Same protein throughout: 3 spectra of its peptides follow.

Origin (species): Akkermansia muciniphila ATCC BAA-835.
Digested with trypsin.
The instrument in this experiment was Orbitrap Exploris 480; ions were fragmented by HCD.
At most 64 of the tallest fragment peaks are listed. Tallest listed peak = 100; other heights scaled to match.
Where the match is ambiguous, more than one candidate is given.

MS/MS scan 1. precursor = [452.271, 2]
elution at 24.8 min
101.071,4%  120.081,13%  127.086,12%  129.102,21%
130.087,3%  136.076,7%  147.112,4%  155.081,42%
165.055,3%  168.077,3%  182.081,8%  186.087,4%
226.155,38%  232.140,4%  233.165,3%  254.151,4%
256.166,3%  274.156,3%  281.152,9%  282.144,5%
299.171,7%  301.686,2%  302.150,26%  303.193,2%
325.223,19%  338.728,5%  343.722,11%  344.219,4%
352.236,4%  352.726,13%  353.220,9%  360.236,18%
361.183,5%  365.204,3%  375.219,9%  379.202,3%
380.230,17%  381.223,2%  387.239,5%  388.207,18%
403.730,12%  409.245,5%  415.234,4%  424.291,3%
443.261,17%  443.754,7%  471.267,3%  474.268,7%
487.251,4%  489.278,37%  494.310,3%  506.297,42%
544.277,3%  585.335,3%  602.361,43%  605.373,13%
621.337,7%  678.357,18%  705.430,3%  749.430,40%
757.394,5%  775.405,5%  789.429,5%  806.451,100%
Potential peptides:
1) QGLVPKVY (secure, 99%)
Assigned peaks:
182.081,y1
281.152,y2
409.245,y3
506.297,y4
186.087,b2
299.171,b3
168.077,b2-H2O
282.144,b3-NH3
380.230,b4-H2O
303.193,b6-H2O^2
705.430,b7-NH3
352.726,b7-H2O^2
353.220,b7-NH3^2
101.071,a1
443.261,precursor-H2O^2
443.754,precursor-NH3^2
325.223,int. VPK
424.291,int. VPKV
136.076,imm. Y

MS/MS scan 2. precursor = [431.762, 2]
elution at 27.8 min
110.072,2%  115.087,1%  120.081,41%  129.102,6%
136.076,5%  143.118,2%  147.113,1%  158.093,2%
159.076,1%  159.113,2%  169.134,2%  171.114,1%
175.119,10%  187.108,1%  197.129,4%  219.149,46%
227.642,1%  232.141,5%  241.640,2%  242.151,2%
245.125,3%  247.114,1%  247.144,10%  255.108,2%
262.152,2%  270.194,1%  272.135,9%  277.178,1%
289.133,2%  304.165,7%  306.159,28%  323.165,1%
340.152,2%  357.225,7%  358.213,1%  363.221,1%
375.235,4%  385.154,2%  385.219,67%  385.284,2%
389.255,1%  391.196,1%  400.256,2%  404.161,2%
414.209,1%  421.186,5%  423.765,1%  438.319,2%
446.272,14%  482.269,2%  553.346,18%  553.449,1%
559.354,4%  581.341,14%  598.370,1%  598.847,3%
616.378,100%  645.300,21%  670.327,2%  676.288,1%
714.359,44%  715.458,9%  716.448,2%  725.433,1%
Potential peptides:
1) FVGLALSR (secure, 99%)
Assigned peaks:
175.119,y1
262.152,y2
375.235,y3
446.272,y4
559.354,y5
616.378,y6
247.144,b2
304.165,b3
158.093,y1-NH3
245.125,y2-NH3
357.225,y3-H2O
598.370,y6-H2O
219.149,a2
143.118,int. GL-CO
171.114,int. GL
242.151,int. GLA
120.081,imm. F

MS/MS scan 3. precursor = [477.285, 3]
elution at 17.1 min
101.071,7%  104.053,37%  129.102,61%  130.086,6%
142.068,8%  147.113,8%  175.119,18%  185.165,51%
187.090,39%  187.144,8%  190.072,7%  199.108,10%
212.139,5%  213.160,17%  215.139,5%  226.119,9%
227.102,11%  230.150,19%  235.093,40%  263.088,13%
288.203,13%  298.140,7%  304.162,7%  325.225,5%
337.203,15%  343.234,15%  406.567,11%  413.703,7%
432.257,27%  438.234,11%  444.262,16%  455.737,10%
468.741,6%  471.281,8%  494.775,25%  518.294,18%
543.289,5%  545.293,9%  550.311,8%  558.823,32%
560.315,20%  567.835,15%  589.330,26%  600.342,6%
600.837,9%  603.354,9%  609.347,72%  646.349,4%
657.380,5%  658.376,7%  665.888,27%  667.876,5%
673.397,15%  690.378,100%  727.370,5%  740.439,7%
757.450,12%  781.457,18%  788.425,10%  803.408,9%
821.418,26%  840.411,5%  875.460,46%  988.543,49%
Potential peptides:
1) VLTKLSDLQKER (secure, 99%)
Assigned peaks:
175.119,y1
304.162,y2
432.257,y3
560.315,y4
673.397,y5
337.203,y5^2
788.425,y6
875.460,y7
438.234,y7^2
988.543,y8
494.775,y8^2
558.823,y9^2
609.347,y10^2
406.567,y10^3
665.888,y11^2
444.262,y11^3
213.160,b2
757.450,b7
543.289,y4-NH3
550.311,y9-NH3^2
600.342,y10-H2O^2
600.837,y10-NH3^2
657.380,y11-NH3^2
185.165,a2
471.281,precursor-H2O^3
187.144,int. LT-CO
212.139,int. TK-H2O
215.139,int. LT
230.150,int. TK
325.225,int. LTK-H2O
343.234,int. LTK
101.071,imm. Q
Likely also present: MMTATEIR/2 at m/z 476.73, with b2 263.088, y2 288.203, y4 518.294, y5 589.330, y6 690.378, y7 821.418

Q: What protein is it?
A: PDZ/DHR/GLGF domain protein (Amuc_0175, B2ULX5).

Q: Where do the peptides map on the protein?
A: VLTKLSDLQKER (81-92), FVGLALSR (311-318), QGLVPKVY (383-390).

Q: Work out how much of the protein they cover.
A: Out of 390 residues, 28; that is 7%.